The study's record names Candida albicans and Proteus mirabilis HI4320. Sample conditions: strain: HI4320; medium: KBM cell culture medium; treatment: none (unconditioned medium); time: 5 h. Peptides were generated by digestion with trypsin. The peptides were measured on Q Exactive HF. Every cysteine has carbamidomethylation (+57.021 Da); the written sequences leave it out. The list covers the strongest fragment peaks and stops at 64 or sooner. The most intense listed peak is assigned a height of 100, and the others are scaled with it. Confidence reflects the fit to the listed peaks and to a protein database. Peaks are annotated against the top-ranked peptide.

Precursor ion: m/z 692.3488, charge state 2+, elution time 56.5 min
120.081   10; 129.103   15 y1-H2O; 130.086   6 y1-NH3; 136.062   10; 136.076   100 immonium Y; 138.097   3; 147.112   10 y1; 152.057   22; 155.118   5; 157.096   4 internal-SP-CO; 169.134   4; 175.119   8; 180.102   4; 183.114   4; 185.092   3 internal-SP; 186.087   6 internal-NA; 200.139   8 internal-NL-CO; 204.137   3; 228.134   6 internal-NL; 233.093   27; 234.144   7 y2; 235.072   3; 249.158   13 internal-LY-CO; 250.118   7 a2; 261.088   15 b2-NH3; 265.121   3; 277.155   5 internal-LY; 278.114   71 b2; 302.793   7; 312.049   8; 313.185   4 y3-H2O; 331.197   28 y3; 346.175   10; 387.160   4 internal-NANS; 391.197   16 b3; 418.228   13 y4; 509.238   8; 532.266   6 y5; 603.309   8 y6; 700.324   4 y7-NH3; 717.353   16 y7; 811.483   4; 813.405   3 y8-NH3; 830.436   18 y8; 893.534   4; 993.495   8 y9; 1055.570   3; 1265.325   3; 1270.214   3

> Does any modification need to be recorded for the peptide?
The answer is no.

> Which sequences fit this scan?
* YNLYLNANSPSK, very strong

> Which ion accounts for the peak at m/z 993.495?
m/z 993.495 is assigned as y9, that is, the last 9 residues (YLNANSPSK), charge 1+.

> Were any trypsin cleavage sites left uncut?
Missed cleavages: none.

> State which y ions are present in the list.
y1, y2, y3, y4, y5, y6, y7, y8 and y9.